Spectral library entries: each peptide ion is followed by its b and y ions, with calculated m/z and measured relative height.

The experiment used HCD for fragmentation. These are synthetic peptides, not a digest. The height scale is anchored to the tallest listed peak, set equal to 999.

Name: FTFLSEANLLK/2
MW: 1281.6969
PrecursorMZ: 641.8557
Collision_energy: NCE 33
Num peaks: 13
147.113 190 y1+
249.123 310 b2+
260.197 110 y2+
373.281 90 y3+
396.192 110 b3+
487.324 90 y4+
509.276 40 b4+
558.361 160 y5+
687.404 120 y6+
774.436 999 y7+
887.520 629 y8+
1034.588 559 y9+
1135.636 110 y10+

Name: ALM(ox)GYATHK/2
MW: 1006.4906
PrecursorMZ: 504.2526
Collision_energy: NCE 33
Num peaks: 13
147.113 170 y1+
185.128 380 b2+
284.172 260 y2+
332.164 70 b3+
385.219 170 y3+
389.185 30 b4+
412.192 460 y7++
456.257 220 y4+
468.734 180 y8++
552.249 10 b5+
619.320 130 y5+
676.341 999 y6+
823.377 719 y7+

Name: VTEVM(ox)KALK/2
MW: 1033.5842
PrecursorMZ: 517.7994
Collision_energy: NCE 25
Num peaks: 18
147.113 487 y1+
201.123 425 b2+
260.197 125 y2+
330.166 87 b3+
331.234 62 y3+
388.205 25 b7++
417.741 400 y7++
429.234 50 b4+
459.329 62 y4+
468.265 999 y8++
576.270 37 b5+
606.364 212 y5+
704.365 25 b6+
705.433 275 y6+
775.402 112 b7+
834.475 724 y7+
888.486 262 b8+
935.523 162 y8+